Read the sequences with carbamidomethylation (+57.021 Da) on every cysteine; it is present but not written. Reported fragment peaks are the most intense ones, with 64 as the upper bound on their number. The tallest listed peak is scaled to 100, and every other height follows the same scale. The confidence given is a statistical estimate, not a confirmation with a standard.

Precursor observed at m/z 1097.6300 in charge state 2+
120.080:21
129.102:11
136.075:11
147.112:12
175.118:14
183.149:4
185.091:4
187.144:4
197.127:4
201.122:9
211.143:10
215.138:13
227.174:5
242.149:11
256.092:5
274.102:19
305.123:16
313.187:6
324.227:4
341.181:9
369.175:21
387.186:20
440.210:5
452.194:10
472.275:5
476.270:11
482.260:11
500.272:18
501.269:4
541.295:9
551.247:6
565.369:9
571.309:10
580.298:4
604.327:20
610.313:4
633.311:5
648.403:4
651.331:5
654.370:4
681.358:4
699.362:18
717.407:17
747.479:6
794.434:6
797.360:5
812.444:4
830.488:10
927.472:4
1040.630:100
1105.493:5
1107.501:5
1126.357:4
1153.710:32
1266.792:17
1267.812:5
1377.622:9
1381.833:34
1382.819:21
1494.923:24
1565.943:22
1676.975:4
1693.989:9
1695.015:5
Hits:
  GDTLLQALDLLPLLIQTVEK with an M+1 precursor (prob. 90%)
Mods: none; Chemical formula: C100H173N23O31; Backbone bonds with an ion: 14 of 19; Protein: Stalled ribosome sensor GCN1 (GCN1, Q92616); Residues: 456-475; Order not fixed by the main ion series: G1-T3, P12-L13, T17-E19
Explained peaks: 129.102 y(1)-18, 147.112 y(1), 183.149 internal LP-28, 187.144 internal TL-28, 197.127 internal TL-18, 201.122 internal TV, 211.143 internal LP, 215.138 internal TL, 227.174 internal LL, 242.149 internal LQ, 256.092 b(3)-18, 274.102 b(3), 313.187 internal LQA, 324.227 internal LLP, 369.175 b(4)-18, 387.186 b(4), 472.275 a(5), 476.270 y(4), 482.260 b(5)-18, 500.272 b(5), 565.369 internal PLLIQ, 604.327 y(5), 610.313 b(6)-18, 681.358 b(7)-18, 699.362 b(7), 717.407 y(6), 794.434 b(8)-18, 812.444 b(8), 830.488 y(7), 927.472 b(9), 1040.630 y(9), 1153.710 y(10), 1266.792 y(11), 1381.833 y(12), 1494.923 y(13), 1565.943 y(14), 1676.975 y(15)-17, 1693.989 y(15)

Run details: The sample comes from Homo sapiens. Conditions of this sample: run type: fraction series; strain: HEK293; material: cells; dose: 1 mg peptide; fraction: 01. Digested with trypsin. Peptide fragmentation: HCD.